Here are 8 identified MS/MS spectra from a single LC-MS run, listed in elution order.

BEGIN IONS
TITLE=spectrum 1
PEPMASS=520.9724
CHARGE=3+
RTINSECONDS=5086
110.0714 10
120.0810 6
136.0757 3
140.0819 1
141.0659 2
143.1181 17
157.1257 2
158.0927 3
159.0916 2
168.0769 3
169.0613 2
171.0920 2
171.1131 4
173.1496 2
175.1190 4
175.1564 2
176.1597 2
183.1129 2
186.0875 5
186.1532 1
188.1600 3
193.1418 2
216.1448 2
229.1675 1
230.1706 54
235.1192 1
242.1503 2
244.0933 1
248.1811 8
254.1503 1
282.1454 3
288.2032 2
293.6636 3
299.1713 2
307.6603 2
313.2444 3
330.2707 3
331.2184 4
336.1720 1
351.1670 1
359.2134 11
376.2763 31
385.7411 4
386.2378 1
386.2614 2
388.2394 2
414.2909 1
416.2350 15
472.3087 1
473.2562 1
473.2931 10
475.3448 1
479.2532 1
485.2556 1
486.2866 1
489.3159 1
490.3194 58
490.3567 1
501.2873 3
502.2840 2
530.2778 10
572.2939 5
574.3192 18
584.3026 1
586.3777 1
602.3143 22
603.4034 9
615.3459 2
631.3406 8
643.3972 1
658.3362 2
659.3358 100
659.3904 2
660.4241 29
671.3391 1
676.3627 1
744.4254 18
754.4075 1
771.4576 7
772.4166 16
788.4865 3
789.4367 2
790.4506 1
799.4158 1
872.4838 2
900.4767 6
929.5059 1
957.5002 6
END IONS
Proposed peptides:
#1 (tmt)-EGWGLQGLNK(tmt) picked at isotope +1 - near certain
Calculated mass: 1558.8873 Da
Backbone bonds with an ion: 9 of 9
Fragment annotation: 143.1181 is internal GL-CO; 158.0927 is internal QG-CO; 159.0916 is W immonium; 171.1131 is internal GL; 186.0875 is internal QG; 230.1706 is cleaved tag; 242.1503 is internal LQ; 299.1713 is internal GLQ; 331.2184 is a(1); 359.2134 is b(1); 376.2763 is y(1); 388.2394 is a(2); 416.2350 is b(2); 472.3087 is y(2)-H2O; 473.2931 is y(2)-NH3; 490.3194 is y(2); 574.3192 is a(3); 584.3026 is b(3)-H2O; 586.3777 is y(3)-NH3; 602.3143 is b(3); 603.4034 is y(3); 631.3406 is a(4); 643.3972 is y(4)-NH3; 659.3358 is b(4); 660.4241 is y(4); 744.4254 is a(5); 754.4075 is b(5)-H2O; 771.4576 is y(5)-NH3; 772.4166 is b(5); 788.4865 is y(5); 872.4838 is a(6); 900.4767 is b(6); 929.5059 is a(7); 957.5002 is b(7)

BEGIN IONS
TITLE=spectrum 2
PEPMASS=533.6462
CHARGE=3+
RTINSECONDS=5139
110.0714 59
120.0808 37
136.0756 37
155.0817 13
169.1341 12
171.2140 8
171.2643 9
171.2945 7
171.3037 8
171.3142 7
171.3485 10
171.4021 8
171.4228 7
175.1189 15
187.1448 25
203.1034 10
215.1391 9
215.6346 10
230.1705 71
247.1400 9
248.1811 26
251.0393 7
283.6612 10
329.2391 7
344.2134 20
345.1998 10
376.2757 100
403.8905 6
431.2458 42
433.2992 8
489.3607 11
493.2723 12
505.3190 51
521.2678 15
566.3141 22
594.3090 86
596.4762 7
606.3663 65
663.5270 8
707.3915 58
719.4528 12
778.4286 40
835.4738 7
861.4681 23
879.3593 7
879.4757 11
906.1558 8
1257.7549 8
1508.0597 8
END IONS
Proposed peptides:
#1 (tmt)-NSYLATLTEK(tmt) picked at isotope +1 - near certain
Calculated mass: 1596.9129 Da
Backbone bonds with an ion: 9 of 9
Fragment annotation: 136.0756 is Y immonium; 187.1448 is internal TL-CO; 215.1391 is internal TL; 230.1705 is cleaved tag; 344.2134 is b(1); 376.2757 is y(1); 431.2458 is b(2); 505.3190 is y(2); 566.3141 is a(3); 594.3090 is b(3); 606.3663 is y(3); 707.3915 is b(4); 719.4528 is y(4); 778.4286 is b(5); 861.4681 is b(6)-H2O; 879.4757 is b(6)

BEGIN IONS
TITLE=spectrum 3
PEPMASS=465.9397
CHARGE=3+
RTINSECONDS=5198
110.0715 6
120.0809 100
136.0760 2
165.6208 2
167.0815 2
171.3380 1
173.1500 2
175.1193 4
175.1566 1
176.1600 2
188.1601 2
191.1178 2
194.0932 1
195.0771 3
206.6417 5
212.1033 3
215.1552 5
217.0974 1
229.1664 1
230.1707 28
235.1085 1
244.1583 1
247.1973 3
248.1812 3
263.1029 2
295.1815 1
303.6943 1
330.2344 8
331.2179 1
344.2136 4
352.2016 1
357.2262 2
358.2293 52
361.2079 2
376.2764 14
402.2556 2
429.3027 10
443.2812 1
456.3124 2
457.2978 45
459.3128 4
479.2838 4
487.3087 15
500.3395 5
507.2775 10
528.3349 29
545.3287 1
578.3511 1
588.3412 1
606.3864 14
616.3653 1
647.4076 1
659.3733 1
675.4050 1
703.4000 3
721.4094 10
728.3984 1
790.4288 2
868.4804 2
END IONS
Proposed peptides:
#1 (tmt)-QVAFDFT(-h2o)K(tmt) - very likely
Calculated mass: 1394.7964 Da
Backbone bonds with an ion: 7 of 7
Fragment annotation: 120.0809 is F immonium; 230.1707 is cleaved tag; 235.1085 is internal FD-CO; 263.1029 is internal FD; 295.1815 is y(3)-NH3++; 303.6943 is y(3)++; 330.2344 is a(1); 352.2016 is y(4)-H2O++; 358.2293 is b(1); 361.2079 is y(4)++; 376.2764 is y(1); 429.3027 is a(2); 457.2978 is b(2); 459.3128 is y(2); 500.3395 is a(3); 528.3349 is b(3); 606.3864 is y(3); 647.4076 is a(4); 675.4050 is b(4); 703.4000 is y(4)-H2O; 721.4094 is y(4); 790.4288 is b(5); 868.4804 is y(5)

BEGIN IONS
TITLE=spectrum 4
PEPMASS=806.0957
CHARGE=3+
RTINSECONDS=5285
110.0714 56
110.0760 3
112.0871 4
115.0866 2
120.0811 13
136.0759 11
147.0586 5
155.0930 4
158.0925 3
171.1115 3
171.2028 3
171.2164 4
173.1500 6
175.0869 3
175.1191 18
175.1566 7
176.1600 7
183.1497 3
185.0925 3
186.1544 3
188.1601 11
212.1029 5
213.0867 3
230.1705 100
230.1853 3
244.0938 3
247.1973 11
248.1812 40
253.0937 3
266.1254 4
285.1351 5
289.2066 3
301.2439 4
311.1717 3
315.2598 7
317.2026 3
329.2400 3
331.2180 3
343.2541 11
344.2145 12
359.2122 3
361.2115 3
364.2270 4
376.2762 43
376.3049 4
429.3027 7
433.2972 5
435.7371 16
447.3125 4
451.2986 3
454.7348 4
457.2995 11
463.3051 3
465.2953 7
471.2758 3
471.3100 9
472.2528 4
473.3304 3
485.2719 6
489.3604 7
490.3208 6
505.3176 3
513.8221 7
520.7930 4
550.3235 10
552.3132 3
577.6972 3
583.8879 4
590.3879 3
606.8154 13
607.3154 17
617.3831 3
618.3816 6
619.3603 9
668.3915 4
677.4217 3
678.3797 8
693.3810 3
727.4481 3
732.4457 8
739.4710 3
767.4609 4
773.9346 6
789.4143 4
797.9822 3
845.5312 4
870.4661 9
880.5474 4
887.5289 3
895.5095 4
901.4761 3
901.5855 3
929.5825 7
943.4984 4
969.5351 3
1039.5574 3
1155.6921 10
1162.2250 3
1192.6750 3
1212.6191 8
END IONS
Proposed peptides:
#1 [+229.1629]-LQFHDVAGDIFHQQC[+71.0371]K[+229.1629] picked at isotope +1 - very likely
Fragment annotation: 110.0714 is H immonium; 120.0811 is F immonium; 230.1705 is cleaved tag; 244.0938 is internal AGD; 315.2598 is a(1); 343.2541 is b(1); 376.2762 is y(1); 435.7371 is b(5)++; 471.3100 is b(2); 472.2528 is y(5)++; 485.2719 is b(6)++; 520.7930 is b(7)++; 550.3235 is y(2); 590.3879 is a(3); 606.8154 is b(9)++; 607.3154 is b(9)++ M+1; 618.3816 is b(3); 678.3797 is y(3); 789.4143 is y(4)-NH3; 870.4661 is b(5); 943.4984 is y(5); 969.5351 is b(6); 1212.6191 is b(9)

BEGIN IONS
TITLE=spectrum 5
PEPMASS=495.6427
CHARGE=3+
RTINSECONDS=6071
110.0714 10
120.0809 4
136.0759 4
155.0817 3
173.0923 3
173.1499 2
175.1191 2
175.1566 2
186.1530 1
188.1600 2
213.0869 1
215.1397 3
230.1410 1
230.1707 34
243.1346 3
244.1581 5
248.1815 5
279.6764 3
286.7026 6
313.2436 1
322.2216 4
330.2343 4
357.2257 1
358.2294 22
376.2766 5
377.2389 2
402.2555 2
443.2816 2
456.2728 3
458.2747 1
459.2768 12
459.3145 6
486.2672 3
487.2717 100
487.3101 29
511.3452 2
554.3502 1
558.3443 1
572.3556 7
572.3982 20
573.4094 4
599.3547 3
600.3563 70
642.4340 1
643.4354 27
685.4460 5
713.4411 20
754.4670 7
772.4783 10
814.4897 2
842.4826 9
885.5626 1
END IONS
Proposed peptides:
#1 (tmt)-QELLEALT(-h2o)K(tmt) - very likely
Calculated mass: 1483.9016 Da
Backbone bonds with an ion: 8 of 8
Fragment annotation: 215.1397 is internal EL-CO; 230.1707 is cleaved tag; 243.1346 is internal EL; 286.7026 is y(3)++; 322.2216 is y(4)++; 330.2343 is a(1); 358.2294 is b(1); 376.2766 is y(1); 443.2816 is y(6)++; 459.2768 is a(2); 459.3145 is y(2); 487.2717 is b(2); 572.3982 is y(3); 600.3563 is b(3); 643.4354 is y(4); 685.4460 is a(4); 713.4411 is b(4); 754.4670 is y(5)-H2O; 772.4783 is y(5); 814.4897 is a(5); 842.4826 is b(5); 885.5626 is y(6)

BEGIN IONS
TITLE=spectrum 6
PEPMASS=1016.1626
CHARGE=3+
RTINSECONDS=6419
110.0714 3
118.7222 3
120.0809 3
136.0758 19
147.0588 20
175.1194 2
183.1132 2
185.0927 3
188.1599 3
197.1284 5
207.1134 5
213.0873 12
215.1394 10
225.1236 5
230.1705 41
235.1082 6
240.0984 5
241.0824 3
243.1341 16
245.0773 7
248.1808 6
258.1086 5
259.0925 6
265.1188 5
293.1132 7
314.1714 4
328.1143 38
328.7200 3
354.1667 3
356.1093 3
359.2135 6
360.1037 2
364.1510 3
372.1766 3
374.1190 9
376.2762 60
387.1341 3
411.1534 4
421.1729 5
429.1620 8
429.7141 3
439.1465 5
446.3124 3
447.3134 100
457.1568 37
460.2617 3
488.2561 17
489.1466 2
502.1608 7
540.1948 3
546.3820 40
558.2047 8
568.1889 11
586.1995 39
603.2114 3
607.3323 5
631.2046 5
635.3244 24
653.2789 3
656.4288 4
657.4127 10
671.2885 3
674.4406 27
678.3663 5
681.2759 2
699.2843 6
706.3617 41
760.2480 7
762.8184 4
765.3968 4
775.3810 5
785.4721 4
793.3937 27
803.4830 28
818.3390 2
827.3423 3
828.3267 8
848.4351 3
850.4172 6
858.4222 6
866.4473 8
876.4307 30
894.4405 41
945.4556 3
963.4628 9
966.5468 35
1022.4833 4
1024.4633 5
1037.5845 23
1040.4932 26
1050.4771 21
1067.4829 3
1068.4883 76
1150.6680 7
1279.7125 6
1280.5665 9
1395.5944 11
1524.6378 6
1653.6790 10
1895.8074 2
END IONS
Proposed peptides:
#1 [+229.1629]-EEFASTC[+71.0371]PDDEEIELAYEQVAK[+229.1629] picked at isotope +1 - very likely
Fragment annotation: 120.0809 is F immonium; 136.0758 is Y immonium; 185.0927 is internal PD-CO; 207.1134 is internal AY-CO; 213.0873 is internal PD; 215.1394 is internal EI-CO; 225.1236 is internal EI-H2O; 230.1705 is cleaved tag; 235.1082 is internal AY; 240.0984 is internal EQ-H2O; 241.0824 is internal EE-H2O; 243.1341 is internal EI; 245.0773 is internal DE; 258.1086 is internal EQ; 259.0925 is internal EE; 265.1188 is internal YE-CO; 293.1132 is internal YE; 314.1714 is internal ELA; 328.1143 is internal PDD; 354.1667 is internal EEI-H2O; 356.1093 is internal DEE-H2O; 359.2135 is b(1); 360.1037 is internal DDE; 364.1510 is internal AYE; 372.1766 is internal EEI; 374.1190 is internal DEE; 376.2762 is y(1); 387.1341 is internal C[+71.0371]PD; 421.1729 is internal YEQ; 447.3134 is y(2); 457.1568 is internal PDDE; 460.2617 is a(2); 488.2561 is b(2); 489.1466 is internal DDEE; 502.1608 is internal C[+71.0371]PDD; 546.3820 is y(3); 586.1995 is internal PDDEE; 607.3323 is a(3); 635.3244 is b(3); 656.4288 is y(4)-H2O; 657.4127 is y(4)-NH3; 674.4406 is y(4); 678.3663 is a(4); 699.2843 is internal PDDEEI; 706.3617 is b(4); 765.3968 is a(5); 775.3810 is b(5)-H2O; 785.4721 is y(5)-H2O; 793.3937 is b(5); 803.4830 is y(5); 866.4473 is a(6); 876.4307 is b(6)-H2O; 894.4405 is b(6); 966.5468 is y(6); 1037.5845 is y(7); 1040.4932 is a(7); 1050.4771 is b(7)-H2O; 1068.4883 is b(7); 1150.6680 is y(8); 1279.7125 is y(9); 1280.5665 is b(9); 1395.5944 is b(10); 1524.6378 is b(11); 1653.6790 is b(12); 1895.8074 is b(14)

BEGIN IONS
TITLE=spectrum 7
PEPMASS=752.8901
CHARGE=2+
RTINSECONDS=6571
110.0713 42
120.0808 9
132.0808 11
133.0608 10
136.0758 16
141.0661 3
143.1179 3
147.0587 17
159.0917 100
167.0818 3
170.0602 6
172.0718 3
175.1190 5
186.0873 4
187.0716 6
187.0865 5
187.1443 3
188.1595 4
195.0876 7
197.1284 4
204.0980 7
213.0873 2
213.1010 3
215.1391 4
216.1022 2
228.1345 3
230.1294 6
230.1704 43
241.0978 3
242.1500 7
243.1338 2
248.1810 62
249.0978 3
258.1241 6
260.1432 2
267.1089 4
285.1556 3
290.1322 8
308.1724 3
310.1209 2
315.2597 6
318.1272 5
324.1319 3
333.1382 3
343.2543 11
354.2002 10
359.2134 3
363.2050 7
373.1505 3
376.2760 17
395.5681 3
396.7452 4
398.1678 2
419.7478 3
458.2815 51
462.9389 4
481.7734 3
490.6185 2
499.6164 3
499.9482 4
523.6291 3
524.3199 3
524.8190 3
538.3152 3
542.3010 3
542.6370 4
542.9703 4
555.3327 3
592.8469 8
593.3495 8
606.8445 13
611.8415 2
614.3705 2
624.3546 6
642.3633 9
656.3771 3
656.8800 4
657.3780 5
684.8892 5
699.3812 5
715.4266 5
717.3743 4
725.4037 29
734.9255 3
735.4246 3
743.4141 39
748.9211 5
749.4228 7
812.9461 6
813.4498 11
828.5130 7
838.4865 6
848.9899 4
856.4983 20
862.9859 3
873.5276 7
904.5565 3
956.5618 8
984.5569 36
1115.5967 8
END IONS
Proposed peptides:
#1 (tmt)-IDPSTLQMWAN - near certain
Calculated mass: 1503.7595 Da
Backbone bonds with an ion: 10 of 10
Fragment annotation: 133.0608 is y(1); 159.0917 is W immonium; 186.0873 is y(2)-H2O; 187.0716 is y(2)-NH3; 204.0980 is y(2); 230.1704 is cleaved tag; 315.2597 is a(1); 343.2543 is b(1); 373.1505 is y(3)-NH3; 458.2815 is b(2); 555.3327 is b(3); 614.3705 is a(4); 624.3546 is b(4)-H2O; 642.3633 is b(4); 725.4037 is b(5)-H2O; 743.4141 is b(5); 838.4865 is b(6)-H2O; 856.4983 is b(6); 956.5618 is a(7); 984.5569 is b(7); 1115.5967 is b(8)

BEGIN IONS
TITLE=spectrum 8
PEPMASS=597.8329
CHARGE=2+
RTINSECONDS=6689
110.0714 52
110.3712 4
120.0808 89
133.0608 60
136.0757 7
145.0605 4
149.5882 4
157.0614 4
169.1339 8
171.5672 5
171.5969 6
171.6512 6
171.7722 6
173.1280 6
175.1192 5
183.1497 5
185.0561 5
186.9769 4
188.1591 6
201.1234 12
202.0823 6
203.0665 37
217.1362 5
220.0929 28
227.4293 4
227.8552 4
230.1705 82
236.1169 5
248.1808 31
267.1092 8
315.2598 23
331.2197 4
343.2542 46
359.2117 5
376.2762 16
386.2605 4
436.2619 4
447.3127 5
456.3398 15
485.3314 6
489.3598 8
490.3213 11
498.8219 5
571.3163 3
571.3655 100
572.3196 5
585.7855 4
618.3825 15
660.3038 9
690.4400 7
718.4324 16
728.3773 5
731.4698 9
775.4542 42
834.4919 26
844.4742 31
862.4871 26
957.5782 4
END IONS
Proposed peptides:
#1 (tmt)-LLDFGSLSN - near certain
Calculated mass: 1193.6495 Da
Backbone bonds with an ion: 8 of 8
Fragment annotation: 120.0808 is F immonium; 133.0608 is y(1); 145.0605 is internal GS; 173.1280 is internal SL-CO; 201.1234 is internal SL; 202.0823 is y(2)-H2O; 203.0665 is y(2)-NH3; 220.0929 is y(2); 230.1705 is cleaved tag; 315.2598 is a(1); 343.2542 is b(1); 456.3398 is b(2); 571.3655 is b(3); 690.4400 is a(4); 718.4324 is b(4); 775.4542 is b(5); 834.4919 is a(6); 844.4742 is b(6)-H2O; 862.4871 is b(6)

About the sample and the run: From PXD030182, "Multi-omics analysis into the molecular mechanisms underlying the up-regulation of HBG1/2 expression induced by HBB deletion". Derived from Homo sapiens. Conditions of this sample: strain: HUDEP2; material: cells; mixed conditions: wild type and HBB knockout. For digestion, trypsin was used. Fragmentation by HCD; spectra measured on LTQ Orbitrap.